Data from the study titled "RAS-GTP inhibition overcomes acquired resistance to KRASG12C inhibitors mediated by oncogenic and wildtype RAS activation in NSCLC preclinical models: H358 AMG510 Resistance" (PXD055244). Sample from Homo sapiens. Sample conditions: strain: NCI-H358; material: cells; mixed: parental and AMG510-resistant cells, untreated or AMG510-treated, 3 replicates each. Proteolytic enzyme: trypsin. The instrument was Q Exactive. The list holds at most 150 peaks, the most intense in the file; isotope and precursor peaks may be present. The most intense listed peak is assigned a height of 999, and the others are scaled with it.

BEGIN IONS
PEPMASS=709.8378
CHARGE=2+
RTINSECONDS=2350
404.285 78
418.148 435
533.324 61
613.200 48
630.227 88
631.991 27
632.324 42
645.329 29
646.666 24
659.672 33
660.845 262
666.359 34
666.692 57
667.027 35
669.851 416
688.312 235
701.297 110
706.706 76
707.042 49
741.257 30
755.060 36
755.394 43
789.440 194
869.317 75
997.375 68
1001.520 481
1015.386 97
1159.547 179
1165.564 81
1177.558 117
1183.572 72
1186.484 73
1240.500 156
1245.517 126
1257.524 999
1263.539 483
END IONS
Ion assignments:
- y_2 +Y(+79.97)R, 418.148
- y_4 +PD, 630.227
- y_7 +EQQ, 1015.386
- b_1 +(+304.21)-V, 404.285
- b_2 +E, 533.324
- b_4 +QQ, 789.440
- b_6 +PD, 1001.520
- y_4-NH3, 613.200
- y_5-NH3, 741.257
- y_6-NH3, 869.317
- y_7-H2O, 997.375
- precursor-H3PO4++, 660.845
Candidate peptides:
  (+304.21)-VEQQPDY(+79.97)R - firm, 98%
Calculated monoisotopic mass: 1417.6564 Da
Cleavages seen: 4 of 7
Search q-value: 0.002
Source protein: Afadin (AFDN, P55196)
Precursor neutral mass: 1417.661 Da
Order not shown by the fragments: P5-D6, Y7-R8